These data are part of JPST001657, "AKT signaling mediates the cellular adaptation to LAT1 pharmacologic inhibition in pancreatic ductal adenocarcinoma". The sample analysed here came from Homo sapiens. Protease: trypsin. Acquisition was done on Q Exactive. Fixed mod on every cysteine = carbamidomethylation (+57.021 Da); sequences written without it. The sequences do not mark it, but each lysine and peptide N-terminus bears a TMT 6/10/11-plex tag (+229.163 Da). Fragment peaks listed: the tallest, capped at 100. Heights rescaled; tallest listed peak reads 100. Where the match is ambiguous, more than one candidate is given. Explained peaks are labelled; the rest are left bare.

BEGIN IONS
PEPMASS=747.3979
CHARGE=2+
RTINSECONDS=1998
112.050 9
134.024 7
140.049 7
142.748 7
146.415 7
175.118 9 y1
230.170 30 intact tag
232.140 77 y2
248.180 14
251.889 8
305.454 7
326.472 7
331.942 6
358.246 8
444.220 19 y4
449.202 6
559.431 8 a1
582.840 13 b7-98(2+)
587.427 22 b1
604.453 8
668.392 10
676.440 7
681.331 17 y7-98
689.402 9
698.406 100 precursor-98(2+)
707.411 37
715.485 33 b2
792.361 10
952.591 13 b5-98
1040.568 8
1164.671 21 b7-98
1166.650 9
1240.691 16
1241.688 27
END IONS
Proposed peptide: KQPAS[Phospho]PDGR (prob. 99%)
Monoisotopic mass: 1492.7805 Da
Error: +0.5 ppm
Cleavages seen: 5 of 8
Source protein: Arginine-glutamic acid dipeptide repeats protein (RERE, Q9P2R6)
Residues: 590-598
Precursor neutral mass: 1492.781 Da
Order not fixed by the main ion series: P3-S5, P6-D7